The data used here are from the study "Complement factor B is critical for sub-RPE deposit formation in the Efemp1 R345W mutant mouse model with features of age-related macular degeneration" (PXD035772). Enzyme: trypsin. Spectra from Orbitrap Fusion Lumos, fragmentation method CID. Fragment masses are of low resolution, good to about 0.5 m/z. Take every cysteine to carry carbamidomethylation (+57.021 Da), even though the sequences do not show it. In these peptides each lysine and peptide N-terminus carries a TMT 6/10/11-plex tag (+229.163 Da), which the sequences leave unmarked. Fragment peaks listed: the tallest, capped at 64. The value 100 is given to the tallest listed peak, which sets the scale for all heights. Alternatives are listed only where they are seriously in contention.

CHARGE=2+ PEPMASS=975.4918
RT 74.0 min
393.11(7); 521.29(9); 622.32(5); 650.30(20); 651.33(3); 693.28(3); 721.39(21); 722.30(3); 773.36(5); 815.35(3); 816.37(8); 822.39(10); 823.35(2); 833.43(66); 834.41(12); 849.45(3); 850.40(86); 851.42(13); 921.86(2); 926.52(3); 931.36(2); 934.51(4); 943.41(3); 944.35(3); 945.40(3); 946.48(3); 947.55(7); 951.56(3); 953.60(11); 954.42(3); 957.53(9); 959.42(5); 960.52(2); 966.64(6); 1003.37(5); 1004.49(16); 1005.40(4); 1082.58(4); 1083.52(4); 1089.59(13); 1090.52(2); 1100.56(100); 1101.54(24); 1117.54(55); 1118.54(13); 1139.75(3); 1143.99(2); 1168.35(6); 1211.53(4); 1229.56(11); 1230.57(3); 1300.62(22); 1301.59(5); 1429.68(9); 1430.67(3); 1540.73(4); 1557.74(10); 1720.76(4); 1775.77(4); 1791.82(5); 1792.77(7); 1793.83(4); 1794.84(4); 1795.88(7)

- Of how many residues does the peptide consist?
  Peptide length = 16 residues.

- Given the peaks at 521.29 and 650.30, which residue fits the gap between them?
  The distance between the peaks is 129.01, which fits the residue mass of glutamate (E), 129.04.

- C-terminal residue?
  R, that is, arginine.

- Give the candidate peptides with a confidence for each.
  YQEAEPGIPGSTTSQR - 99%

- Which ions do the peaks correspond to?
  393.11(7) b1; 521.29(9) b2; 622.32(5) a3; 650.30(20) b3; 651.33(3) b3 M+1; 693.28(3) a4; 721.39(21) b4; 722.30(3) b4 M+1; 773.36(5) unassigned; 815.35(3) y8-H2O; 816.37(8) y8-NH3; 822.39(10) a5; 823.35(2) unassigned; 833.43(66) y8; 834.41(12) y8 M+1; 849.45(3) unassigned; 850.40(86) b5; 851.42(13) b5 M+1; 921.86(2) unassigned; 926.52(3) unassigned; 931.36(2) unassigned; 934.51(4) unassigned; 943.41(3) unassigned; 944.35(3) unassigned; 945.40(3) unassigned; 946.48(3) y9; 947.55(7) b6; 951.56(3) unassigned; 953.60(11) unassigned; 954.42(3) unassigned; 957.53(9) unassigned; 959.42(5) unassigned; 960.52(2) unassigned; 966.64(6) parent-H2O²⁺; 1003.37(5) y10; 1004.49(16) b7; 1005.40(4) b7 M+1; 1082.58(4) y11-H2O; 1083.52(4) y11-NH3; 1089.59(13) a8; 1090.52(2) unassigned; 1100.56(100) y11; 1101.54(24) y11 M+1; 1117.54(55) b8; 1118.54(13) b8 M+1; 1139.75(3) unassigned; 1143.99(2) unassigned; 1168.35(6) unassigned; 1211.53(4) y12-H2O; 1229.56(11) y12; 1230.57(3) y12 M+1; 1300.62(22) y13; 1301.59(5) y13 M+1; 1429.68(9) y14; 1430.67(3) y14 M+1; 1540.73(4) y15-NH3; 1557.74(10) y15; 1720.76(4) unassigned; 1775.77(4) b15; 1791.82(5) unassigned; 1792.77(7) unassigned; 1793.83(4) unassigned; 1794.84(4) unassigned; 1795.88(7) unassigned

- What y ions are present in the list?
  y8, y9, y10, y11, y12, y13, y14 and y15.

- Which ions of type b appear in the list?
  b1, b2, b3, b4, b5, b6, b7, b8 and b15.